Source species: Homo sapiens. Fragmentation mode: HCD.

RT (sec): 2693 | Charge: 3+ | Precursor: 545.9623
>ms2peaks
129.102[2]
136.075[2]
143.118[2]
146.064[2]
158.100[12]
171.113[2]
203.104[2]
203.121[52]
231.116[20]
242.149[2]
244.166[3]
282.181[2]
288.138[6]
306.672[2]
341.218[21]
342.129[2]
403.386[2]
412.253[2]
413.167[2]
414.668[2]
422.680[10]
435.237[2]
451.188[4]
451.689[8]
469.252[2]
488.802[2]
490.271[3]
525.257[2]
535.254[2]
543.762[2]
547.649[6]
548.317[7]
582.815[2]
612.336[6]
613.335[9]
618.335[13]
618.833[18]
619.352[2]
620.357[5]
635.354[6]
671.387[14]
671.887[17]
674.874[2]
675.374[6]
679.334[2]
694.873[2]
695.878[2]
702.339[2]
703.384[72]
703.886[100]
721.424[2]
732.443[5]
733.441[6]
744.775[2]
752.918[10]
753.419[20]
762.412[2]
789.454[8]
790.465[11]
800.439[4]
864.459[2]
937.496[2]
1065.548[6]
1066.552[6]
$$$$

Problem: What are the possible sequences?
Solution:
1) MVGLANLHAM(+15.99)GIAPPK [99%]

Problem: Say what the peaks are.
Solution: 703.886 [y14²⁺ isotope], 703.384 [y14²⁺], 203.121 [a2], 341.218 [y3], 231.116 [b2], 618.833 [y12²⁺ isotope], 671.887 [y14-CH4SO²⁺ isotope], 671.387 [y14-CH4SO²⁺], 618.335 [y12²⁺], 752.918 [y15²⁺], 288.138 [b3], 800.439 [y8], 244.166 [y2], 412.253 [y4], 171.113 [y3²⁺], 129.102 [y1-H2O], 582.815 [y11²⁺], 282.181 [int. IAP], 937.496 [y9], 674.874 [y13²⁺], 469.252 [y9²⁺], 694.873 [y14-NH3²⁺], 242.149 [int. GLA]

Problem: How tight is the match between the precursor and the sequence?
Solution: With a calculated m/z of 545.9618, the error comes to +0.9 ppm.

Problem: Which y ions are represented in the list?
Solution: y2, y3, y4, y8, y9, y11, y12, y13, y14 and y15.

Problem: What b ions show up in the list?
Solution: b2 and b3.